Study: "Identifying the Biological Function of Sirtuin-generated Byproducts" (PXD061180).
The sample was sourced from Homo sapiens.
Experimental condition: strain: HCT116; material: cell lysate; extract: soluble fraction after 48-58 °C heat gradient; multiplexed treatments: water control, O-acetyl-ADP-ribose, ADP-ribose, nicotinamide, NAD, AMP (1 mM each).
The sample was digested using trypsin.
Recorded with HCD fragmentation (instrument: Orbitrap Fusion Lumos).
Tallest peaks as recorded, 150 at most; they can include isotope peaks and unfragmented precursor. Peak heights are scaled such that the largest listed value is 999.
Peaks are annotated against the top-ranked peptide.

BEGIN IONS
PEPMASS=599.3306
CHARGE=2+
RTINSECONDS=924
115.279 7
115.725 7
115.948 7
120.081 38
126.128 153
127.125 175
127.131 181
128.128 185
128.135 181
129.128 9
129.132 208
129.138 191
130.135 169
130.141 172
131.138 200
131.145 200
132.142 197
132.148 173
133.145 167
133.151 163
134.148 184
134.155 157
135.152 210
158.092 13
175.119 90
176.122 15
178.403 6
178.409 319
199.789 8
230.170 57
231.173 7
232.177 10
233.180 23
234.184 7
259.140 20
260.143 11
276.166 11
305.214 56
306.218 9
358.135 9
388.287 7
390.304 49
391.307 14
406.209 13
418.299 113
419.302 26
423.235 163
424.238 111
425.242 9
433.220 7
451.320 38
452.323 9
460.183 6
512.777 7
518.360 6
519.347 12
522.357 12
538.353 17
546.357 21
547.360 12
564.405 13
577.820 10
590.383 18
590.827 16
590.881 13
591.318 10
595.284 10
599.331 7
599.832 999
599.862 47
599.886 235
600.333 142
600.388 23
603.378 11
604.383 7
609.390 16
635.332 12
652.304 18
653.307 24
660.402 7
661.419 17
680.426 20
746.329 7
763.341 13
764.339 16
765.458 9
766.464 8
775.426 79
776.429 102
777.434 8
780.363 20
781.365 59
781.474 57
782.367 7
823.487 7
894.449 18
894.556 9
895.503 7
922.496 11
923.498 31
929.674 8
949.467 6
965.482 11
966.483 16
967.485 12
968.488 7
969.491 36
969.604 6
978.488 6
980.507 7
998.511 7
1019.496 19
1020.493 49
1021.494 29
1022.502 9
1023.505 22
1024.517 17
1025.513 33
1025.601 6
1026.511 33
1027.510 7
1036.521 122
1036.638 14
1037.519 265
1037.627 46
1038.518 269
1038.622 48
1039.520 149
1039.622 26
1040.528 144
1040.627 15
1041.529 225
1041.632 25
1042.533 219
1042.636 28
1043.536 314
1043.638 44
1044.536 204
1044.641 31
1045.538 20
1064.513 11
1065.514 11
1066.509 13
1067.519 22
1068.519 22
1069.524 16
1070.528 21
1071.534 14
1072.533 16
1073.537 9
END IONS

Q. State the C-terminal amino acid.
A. R (arginine).

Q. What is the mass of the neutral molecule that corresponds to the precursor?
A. That works out to 1196.647 Da: (m/z − 1.00728) × 2.

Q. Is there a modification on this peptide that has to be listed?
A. Yes, list a TMTpro tag on the N-terminus.

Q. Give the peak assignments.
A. tag reporter = 135.152, tag reporter = 129.132, tag reporter = 131.145, tag reporter = 131.138, tag reporter = 132.142, tag reporter = 129.138, tag reporter = 128.128, tag reporter = 134.148, tag reporter = 127.131, tag reporter = 128.135, tag reporter = 127.125, tag reporter = 132.148, tag reporter = 130.141, tag reporter = 130.135, tag reporter = 133.145, y3 = 423.235, tag reporter = 133.151, tag reporter = 134.155, tag reporter = 126.128, b1 = 418.299, y1 = 175.119, b5 = 775.426, cleaved tag = 305.214, a1 = 390.304, Imm-F = 120.081, b1 M+1 = 419.302, b2 = 546.357, y2-NH3 = 259.140, y7 = 780.363, y6 = 652.304, y1 M+1 = 176.122, a1 M+1 = 391.307, y7-NH3 = 763.341, y1-NH3 = 158.092, y3-NH3 = 406.209, b2 M+1 = 547.360, y2 = 276.166, b6 = 922.496, b3 = 603.378, y5 = 595.284, cleaved tag M+1 = 306.218, tag reporter = 129.128, b3 M+1 = 604.383, p^2 = 599.331, b4 = 660.402, a2 = 518.360

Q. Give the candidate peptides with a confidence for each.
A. [TMTpro]-IQGGDFTR (99%)